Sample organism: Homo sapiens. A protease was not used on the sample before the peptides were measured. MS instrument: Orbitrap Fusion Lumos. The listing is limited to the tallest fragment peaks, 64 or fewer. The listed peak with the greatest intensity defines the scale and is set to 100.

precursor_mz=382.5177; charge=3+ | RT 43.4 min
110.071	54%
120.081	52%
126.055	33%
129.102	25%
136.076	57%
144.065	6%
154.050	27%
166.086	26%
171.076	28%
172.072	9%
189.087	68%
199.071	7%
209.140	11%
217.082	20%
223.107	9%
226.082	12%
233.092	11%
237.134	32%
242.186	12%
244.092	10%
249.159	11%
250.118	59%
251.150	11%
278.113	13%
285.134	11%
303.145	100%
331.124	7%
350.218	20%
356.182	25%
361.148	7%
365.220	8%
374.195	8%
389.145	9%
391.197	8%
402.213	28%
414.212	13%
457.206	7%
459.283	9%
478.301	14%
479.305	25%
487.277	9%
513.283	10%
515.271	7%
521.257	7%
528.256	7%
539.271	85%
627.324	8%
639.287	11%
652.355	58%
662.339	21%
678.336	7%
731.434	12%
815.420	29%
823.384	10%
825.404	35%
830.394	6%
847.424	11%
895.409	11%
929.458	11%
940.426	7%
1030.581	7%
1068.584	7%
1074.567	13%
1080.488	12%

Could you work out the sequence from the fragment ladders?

From precursor m/z 382.5177 and charge 3+, the neutral mass comes to 1144.531 Da.

Stepping through the y ions from the C-terminus, beginning from water plus a proton (19.018):
y1 166.086: +147.068 = F
y2 303.145: +137.059 = H
y3 402.213: +99.068 = V
y4 539.271: +137.058 = H
y5 652.355: +113.084 = L/I
y6 815.420: +163.065 = Y
y7 929.458: +114.038 = N
The gap from the last y ion to the whole peptide (MH+) is 216.08, which corresponds to a gap that could be C + L/I, or D + T, or E + S

b ions in order from the N-terminus, measured from a proton (1.007):
b2 217.082: +216.075 = a gap that could be C + L/I, or D + T, or E + S
b3 331.124: +114.042 = N

Partial sequence: (216.075 Da)NYLHVHF. Read L as L or I.

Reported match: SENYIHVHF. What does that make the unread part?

SE accounts for the 216.075 gap (calc. 216.075).
Calculated mass 1144.530 Da; observed 1144.531 Da.

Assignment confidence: 99%
Annotated peaks:
Imm-H 110.071
Imm-F 120.081
Imm-Y 136.076
y1 166.086
a2 189.087
b2-H2O 199.071
internal-HV-CO 209.140
b2 217.082
internal-EN-H2O 226.082
internal-HV 237.134
internal-EN 244.092
internal-NY-CO 250.118
internal-IH 251.150
internal-NY 278.113
y2-H2O 285.134
y2 303.145
b3 331.124
internal-IHV 350.218
internal-HVH 374.195
internal-NYI 391.197
y3 402.213
internal-YIH 414.212
internal-IHVH 487.277
internal-YIHV 513.283
y4-H2O 521.257
internal-NYIH 528.256
y4 539.271
y5 652.355
y6 815.420
y7 929.458